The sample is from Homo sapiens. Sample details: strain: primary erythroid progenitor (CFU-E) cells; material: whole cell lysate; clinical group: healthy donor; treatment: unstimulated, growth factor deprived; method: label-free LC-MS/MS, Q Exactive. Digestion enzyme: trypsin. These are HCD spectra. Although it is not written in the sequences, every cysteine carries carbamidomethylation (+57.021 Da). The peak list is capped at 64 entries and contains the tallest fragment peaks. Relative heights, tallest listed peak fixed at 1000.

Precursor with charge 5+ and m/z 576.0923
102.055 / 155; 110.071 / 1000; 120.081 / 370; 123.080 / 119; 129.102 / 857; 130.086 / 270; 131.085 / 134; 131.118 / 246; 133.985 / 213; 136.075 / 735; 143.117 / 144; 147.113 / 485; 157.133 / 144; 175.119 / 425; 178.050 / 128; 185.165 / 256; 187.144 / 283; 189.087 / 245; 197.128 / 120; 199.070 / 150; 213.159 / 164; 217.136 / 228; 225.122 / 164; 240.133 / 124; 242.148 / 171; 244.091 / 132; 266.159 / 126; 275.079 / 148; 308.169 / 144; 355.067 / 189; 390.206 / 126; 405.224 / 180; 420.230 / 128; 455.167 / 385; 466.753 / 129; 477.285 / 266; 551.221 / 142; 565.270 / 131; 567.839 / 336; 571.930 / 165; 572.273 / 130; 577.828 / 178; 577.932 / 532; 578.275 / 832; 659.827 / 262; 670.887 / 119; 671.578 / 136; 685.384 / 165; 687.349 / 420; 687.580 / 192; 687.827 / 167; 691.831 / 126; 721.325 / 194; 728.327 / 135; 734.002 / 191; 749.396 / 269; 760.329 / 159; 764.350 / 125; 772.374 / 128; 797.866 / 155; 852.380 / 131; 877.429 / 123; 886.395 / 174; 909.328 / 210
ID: LQGLHKPVYHALSDCGDHVVIM[Oxidation]NTR (prob. 90%)
Elemental formula: C124H198N38O37S2
Monoisotopic mass: 2875.4222 Da
Matched intensity: 25%
Bonds covered: 7 of 24
From protein: Large ribosomal subunit protein uL13m (MRPL13, Q9BYD1)
Residues: 39-63
Precursor neutral mass: 2875.425 Da
Peaks accounted for:
102.055 / 155 [unassigned]; 110.071 / 1000 [imm. H]; 120.081 / 370 [unassigned]; 123.080 / 119 [unassigned]; 129.102 / 857 [unassigned]; 130.086 / 270 [unassigned]; 131.085 / 134 [unassigned]; 131.118 / 246 [unassigned]; 133.985 / 213 [unassigned]; 136.075 / 735 [imm. Y]; 143.117 / 144 [unassigned]; 147.113 / 485 [unassigned]; 157.133 / 144 [unassigned]; 175.119 / 425 [y1]; 178.050 / 128 [unassigned]; 185.165 / 256 [unassigned]; 187.144 / 283 [unassigned]; 189.087 / 245 [unassigned]; 197.128 / 120 [unassigned]; 199.070 / 150 [unassigned]; 213.159 / 164 [unassigned]; 217.136 / 228 [unassigned]; 225.122 / 164 [b2-NH3]; 240.133 / 124 [unassigned]; 242.148 / 171 [b2]; 244.091 / 132 [unassigned]; 266.159 / 126 [b5-H2O(2+)]; 275.079 / 148 [unassigned]; 308.169 / 144 [int(GLH)]; 355.067 / 189 [unassigned]; 390.206 / 126 [y3]; 405.224 / 180 [unassigned]; 420.230 / 128 [unassigned]; 455.167 / 385 [unassigned]; 466.753 / 129 [unassigned]; 477.285 / 266 [unassigned]; 551.221 / 142 [unassigned]; 565.270 / 131 [unassigned]; 567.839 / 336 [unassigned]; 571.930 / 165 [unassigned]; 572.273 / 130 [unassigned]; 577.828 / 178 [unassigned]; 577.932 / 532 [unassigned]; 578.275 / 832 [unassigned]; 659.827 / 262 [unassigned]; 670.887 / 119 [b12-NH3(2+)]; 671.578 / 136 [unassigned]; 685.384 / 165 [unassigned]; 687.349 / 420 [unassigned]; 687.580 / 192 [unassigned]; 687.827 / 167 [unassigned]; 691.831 / 126 [unassigned]; 721.325 / 194 [unassigned]; 728.327 / 135 [y13-CH4SO(2+)]; 734.002 / 191 [y19(3+)]; 749.396 / 269 [y6]; 760.329 / 159 [y13(2+)]; 764.350 / 125 [unassigned]; 772.374 / 128 [unassigned]; 797.866 / 155 [unassigned]; 852.380 / 131 [y15(2+)]; 877.429 / 123 [unassigned]; 886.395 / 174 [unassigned]; 909.328 / 210 [unassigned]